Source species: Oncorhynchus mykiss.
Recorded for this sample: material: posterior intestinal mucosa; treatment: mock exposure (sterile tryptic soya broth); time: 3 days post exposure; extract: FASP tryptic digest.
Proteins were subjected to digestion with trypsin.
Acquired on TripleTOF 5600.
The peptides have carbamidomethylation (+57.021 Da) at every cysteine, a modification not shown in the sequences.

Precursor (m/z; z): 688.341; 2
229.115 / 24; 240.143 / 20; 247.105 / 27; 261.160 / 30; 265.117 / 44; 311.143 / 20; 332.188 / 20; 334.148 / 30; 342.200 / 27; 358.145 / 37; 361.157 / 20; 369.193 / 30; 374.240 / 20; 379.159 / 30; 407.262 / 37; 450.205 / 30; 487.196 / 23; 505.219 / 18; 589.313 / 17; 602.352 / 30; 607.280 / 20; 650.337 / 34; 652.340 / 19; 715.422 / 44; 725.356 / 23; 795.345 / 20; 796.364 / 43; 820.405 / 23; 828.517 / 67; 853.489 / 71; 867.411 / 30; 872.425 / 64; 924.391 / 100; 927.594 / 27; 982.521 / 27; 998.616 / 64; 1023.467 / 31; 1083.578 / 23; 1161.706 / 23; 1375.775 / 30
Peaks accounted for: a2 at 265.117, y3 at 407.262, y7 at 853.489, y8 at 982.521, y9 at 1083.578
Peptide: EYTEFADLFLK (prob. 90%)
Calculated mass: 1374.6707 Da; Matched intensity: 15%; Cleavages seen: 4 of 10; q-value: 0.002; Order taken from the database: E1-Y2, F5-L8, F9-K11